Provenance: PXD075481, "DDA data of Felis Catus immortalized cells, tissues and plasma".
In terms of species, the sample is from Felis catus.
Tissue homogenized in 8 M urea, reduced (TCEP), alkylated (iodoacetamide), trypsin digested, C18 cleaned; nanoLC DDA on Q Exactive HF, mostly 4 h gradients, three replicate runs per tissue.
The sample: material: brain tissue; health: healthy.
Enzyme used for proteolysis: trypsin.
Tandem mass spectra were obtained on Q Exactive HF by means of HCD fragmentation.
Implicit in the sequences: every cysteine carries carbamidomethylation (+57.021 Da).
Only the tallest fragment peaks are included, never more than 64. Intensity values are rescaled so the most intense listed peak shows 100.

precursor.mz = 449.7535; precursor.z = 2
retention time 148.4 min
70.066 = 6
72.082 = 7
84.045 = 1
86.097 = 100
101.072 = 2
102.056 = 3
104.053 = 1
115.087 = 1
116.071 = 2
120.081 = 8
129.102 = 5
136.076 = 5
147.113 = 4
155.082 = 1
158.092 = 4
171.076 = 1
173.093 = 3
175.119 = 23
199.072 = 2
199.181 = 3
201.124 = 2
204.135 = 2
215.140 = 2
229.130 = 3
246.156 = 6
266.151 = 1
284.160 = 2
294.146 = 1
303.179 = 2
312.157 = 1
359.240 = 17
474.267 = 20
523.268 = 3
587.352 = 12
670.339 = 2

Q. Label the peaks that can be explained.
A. y1 +R = 175.119 | y2 +A = 246.156 | y3 +L = 359.240 | y4 +D = 474.267 | y5 +L = 587.352 | b2 +[Gln->pyro-Glu]-QS = 199.072 | b3 +I = 312.157 | y1-NH3 = 158.092 | y2-NH3 = 229.130 | b3-H2O = 294.146 | a1 = 84.045 | a2 = 171.076 | a3 = 284.160 | int(SI) = 201.124 | imm. L/I = 86.097 | imm. Q = 101.072

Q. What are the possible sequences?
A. [Gln->pyro-Glu]-QSILDLAR
Confidence in the match: strong, 95%
Alternative assignments: [Gln->pyro-Glu]-QSLLDLAR (very weak, 5%)
I/L variants: identical fragment masses.